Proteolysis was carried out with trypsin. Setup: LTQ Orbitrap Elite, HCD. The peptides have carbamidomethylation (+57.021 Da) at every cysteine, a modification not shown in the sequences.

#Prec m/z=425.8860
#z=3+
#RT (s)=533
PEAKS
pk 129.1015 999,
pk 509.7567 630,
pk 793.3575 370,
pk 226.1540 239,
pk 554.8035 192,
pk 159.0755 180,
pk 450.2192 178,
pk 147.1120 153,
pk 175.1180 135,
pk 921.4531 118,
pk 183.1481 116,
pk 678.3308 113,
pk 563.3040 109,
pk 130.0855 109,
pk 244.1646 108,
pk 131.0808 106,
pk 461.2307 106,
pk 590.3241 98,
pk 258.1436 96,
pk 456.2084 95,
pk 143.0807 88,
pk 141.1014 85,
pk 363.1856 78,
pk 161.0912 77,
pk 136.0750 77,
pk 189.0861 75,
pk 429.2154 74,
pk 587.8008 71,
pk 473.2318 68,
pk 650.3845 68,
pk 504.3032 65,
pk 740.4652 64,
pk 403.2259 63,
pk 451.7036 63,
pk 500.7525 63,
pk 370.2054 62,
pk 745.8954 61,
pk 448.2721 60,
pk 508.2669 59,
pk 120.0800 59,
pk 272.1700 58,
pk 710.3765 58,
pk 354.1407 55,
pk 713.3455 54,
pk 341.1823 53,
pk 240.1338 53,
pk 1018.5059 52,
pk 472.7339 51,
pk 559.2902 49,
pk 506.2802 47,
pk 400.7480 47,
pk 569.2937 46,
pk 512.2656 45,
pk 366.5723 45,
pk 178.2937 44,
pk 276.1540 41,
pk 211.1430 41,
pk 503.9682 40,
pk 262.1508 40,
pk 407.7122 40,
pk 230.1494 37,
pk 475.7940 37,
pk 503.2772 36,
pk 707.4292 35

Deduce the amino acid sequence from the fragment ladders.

Neutral precursor mass: 1274.636 Da, from m/z 425.8860 at charge 3+.

y ions in order from the C-terminus, measured from water plus a proton (19.018):
y1 147.1120: +128.0942 = K
y2 276.1540: +129.0420 = E
y3 363.1856: +87.0316 = S
y4 450.2192: +87.0336 = S
y5 563.3040: +113.0848 = L/I
y6 678.3308: +115.0268 = D
y7 793.3575: +115.0267 = a mass that would fit D
y8 921.4531: +128.0956 = K
y9 1018.5059: +97.0528 = P
Last y ion to MH+: 257.14 = tentatively E + K, or R + T, order unknown

Here is the b series, read from the N-terminus and starting from a proton (1.007):
b2 159.0755: +158.0682 = tentatively A + S, or G + T, order unknown
b3 258.1436: +99.0681 = V
b? 713.3455: +455.2019 = a stretch of undetermined residues

Partial sequence: {158.0682}VPK{115.0267}DLSSEK. Leu and Ile weigh the same, so both are written L.

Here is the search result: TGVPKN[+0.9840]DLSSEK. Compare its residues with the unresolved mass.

- TG: calculated 158.069, observed 158.0682
- N[+0.9840]: calculated 115.027, observed 115.0267
Whole peptide: calculated 1274.635 Da, measured 1274.636.

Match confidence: firm, 99%
Assigned peaks:
129.1015 → y1-H2O
130.0855 → y1-NH3
131.0808 → a2
147.1120 → y1
159.0755 → b2
226.1540 → int(PK)
230.1494 → a3
240.1338 → b3-H2O
258.1436 → b3
276.1540 → y2
341.1823 → int(PKN[+0.9840])
363.1856 → y3
450.2192 → y4
456.2084 → int(PKN[+0.9840]D)
461.2307 → y8++
500.7525 → b10++
509.7567 → y9++
559.2902 → y10++
563.3040 → y5
569.2937 → int(PKN[+0.9840]DL)
587.8008 → y11++
678.3308 → y6
713.3455 → b7
793.3575 → y7
921.4531 → y8
1018.5059 → y9